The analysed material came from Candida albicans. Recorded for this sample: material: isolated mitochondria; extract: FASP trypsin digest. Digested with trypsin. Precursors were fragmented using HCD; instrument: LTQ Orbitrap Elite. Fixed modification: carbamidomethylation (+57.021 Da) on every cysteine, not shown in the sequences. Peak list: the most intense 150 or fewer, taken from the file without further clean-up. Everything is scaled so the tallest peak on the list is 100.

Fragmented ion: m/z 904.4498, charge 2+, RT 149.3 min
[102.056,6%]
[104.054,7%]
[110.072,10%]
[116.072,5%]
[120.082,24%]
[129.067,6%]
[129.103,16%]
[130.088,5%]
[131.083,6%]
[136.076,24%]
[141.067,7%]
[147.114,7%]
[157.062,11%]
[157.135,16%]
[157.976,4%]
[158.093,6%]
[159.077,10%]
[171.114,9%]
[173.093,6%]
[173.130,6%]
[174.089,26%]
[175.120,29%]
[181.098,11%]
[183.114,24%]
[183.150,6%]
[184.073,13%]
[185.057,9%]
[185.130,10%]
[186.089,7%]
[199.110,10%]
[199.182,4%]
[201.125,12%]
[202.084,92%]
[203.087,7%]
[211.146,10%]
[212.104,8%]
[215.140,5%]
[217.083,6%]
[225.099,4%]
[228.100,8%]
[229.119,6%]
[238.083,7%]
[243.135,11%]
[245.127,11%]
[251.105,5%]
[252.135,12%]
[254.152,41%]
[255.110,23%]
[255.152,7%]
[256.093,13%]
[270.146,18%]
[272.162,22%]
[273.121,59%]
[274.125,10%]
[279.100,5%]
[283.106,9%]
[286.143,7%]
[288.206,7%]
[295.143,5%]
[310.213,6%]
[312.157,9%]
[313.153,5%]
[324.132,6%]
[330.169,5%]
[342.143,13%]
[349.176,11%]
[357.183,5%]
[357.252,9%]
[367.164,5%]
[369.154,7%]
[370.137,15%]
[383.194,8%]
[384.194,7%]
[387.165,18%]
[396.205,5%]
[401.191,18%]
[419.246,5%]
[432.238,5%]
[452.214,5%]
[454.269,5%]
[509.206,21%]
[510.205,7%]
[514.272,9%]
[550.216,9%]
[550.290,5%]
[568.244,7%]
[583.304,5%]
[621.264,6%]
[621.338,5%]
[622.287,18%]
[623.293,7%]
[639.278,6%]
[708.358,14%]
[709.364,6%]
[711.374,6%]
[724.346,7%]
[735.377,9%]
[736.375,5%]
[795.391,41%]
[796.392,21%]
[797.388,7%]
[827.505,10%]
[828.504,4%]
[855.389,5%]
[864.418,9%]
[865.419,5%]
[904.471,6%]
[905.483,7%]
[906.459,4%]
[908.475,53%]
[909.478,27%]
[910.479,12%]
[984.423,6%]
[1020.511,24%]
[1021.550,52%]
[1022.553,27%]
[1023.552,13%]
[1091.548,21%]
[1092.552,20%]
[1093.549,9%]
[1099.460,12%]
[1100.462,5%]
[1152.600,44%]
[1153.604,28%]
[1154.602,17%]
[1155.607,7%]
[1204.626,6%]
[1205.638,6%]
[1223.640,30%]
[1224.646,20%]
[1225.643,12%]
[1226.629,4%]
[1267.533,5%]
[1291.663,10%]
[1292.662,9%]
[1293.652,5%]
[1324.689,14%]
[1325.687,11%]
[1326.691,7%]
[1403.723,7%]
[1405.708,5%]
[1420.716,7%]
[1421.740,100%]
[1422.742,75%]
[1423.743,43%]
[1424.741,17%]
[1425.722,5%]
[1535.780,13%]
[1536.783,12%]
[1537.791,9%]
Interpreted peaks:
m/z 104.054: Imm-M
m/z 131.083: internal SA-CO
m/z 141.067: internal SA-H2O
m/z 158.093: y1-NH3
m/z 159.077: internal SA
m/z 171.114: internal PT-CO
m/z 173.093: internal TA
m/z 173.130: internal LS-CO
m/z 174.089: a2
m/z 175.120: y1
m/z 181.098: internal PT-H2O
m/z 183.114: internal LS-H2O
m/z 184.073: b2-H2O
m/z 185.057: b2-NH3
m/z 186.089: internal AN
m/z 199.110: internal PT
m/z 201.125: internal LS
m/z 202.084: b2
m/z 203.087: internal AM
m/z 212.104: internal NP
m/z 245.127: a3
m/z 252.135: internal PTA-H2O
m/z 255.110: b3-H2O
m/z 256.093: b3-NH3
m/z 270.146: internal PTA
m/z 273.121: b3
m/z 274.125: b3 isotope
m/z 288.206: y2
m/z 295.143: internal NPT-H2O
m/z 313.153: internal NPT
m/z 369.154: b4-H2O
m/z 370.137: b4-NH3
m/z 387.165: b4
m/z 419.246: y3
m/z 514.272: internal PTAMI
m/z 550.290: y4
m/z 568.244: b6-NH3
m/z 639.278: b7-NH3
m/z 708.358: y6
m/z 709.364: y6 isotope
m/z 711.374: y13++
m/z 795.391: y7
m/z 796.392: y7 isotope
m/z 797.388: y7 2nd isotope
m/z 908.475: y8
m/z 909.478: y8 isotope
m/z 910.479: y8 2nd isotope
m/z 1152.600: y10
m/z 1153.604: y10 isotope
m/z 1154.602: y10 2nd isotope
m/z 1155.607: y10 3rd isotope
m/z 1205.638: y11-H2O
m/z 1223.640: y11
m/z 1224.646: y11 isotope
m/z 1225.643: y11 2nd isotope
m/z 1324.689: y12
m/z 1325.687: y12 isotope
m/z 1326.691: y12 2nd isotope
m/z 1403.723: y13-H2O
m/z 1421.740: y13
m/z 1422.742: y13 isotope
m/z 1423.743: y13 2nd isotope
m/z 1424.741: y13 3rd isotope
m/z 1535.780: y14
m/z 1536.783: y14 isotope
m/z 1537.791: y14 2nd isotope
Potential peptides:
* NSANPTAMILSSAMMLR [very strong]
Modified residues: none
Formula: C74H130N22O24S3
Error: +3.3 ppm
Intensity explained: 59%
Bonds covered: 13 of 16
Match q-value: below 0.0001
Taxon: Candida albicans
Neutral mass: 1806.885 Da
Order not shown by the fragments: N1-S2, M8-I9, S12-A13